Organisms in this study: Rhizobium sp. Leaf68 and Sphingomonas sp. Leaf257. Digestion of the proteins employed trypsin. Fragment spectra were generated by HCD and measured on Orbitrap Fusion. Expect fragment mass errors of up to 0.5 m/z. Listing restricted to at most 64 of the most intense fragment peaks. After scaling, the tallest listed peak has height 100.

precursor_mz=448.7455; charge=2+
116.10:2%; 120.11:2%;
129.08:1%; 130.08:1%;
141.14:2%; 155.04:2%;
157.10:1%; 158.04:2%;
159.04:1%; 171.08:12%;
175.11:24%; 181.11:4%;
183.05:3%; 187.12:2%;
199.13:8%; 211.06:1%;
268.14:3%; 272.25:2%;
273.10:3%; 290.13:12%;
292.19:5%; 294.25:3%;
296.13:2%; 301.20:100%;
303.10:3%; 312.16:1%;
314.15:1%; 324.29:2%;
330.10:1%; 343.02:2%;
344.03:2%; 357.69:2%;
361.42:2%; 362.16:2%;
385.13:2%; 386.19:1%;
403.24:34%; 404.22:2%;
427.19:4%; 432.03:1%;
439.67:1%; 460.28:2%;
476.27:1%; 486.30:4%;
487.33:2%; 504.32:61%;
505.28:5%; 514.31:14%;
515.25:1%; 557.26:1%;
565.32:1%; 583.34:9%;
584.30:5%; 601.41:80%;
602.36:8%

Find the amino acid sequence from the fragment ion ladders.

Precursor m/z 448.7455, charge 2+, neutral mass 895.476 Da.

y ions read from the C-terminal end; the starting point is water plus a proton (19.018):
y1 175.11: +156.09 = R
y2 290.13: +115.02 = D
y3 403.24: +113.11 = L/I
y4 504.32: +101.08 = T
y5 601.41: +97.09 = P
Interval from the last y ion to the full peptide (MH+): 295.07 = an unread stretch

Sequence with mass gaps: {295.07}PTLDR. Leu and Ile weigh the same, so both are written L.

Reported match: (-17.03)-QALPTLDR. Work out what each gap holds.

295.07 = (-17.03)-QAL (calculated 295.153)
Total: 895.476 Da calculated, 895.476 Da from the precursor.

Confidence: very strong
Peak labels:
155.04	a2
175.11	y1
183.05	b2
268.14	a3
273.10	y2-NH3
290.13	y2
301.20	y5++
385.13	y3-H2O
403.24	y3
404.22	y3 iso1
486.30	y4-H2O
504.32	y4
505.28	y4 iso1
583.34	y5-H2O
601.41	y5
602.36	y5 iso1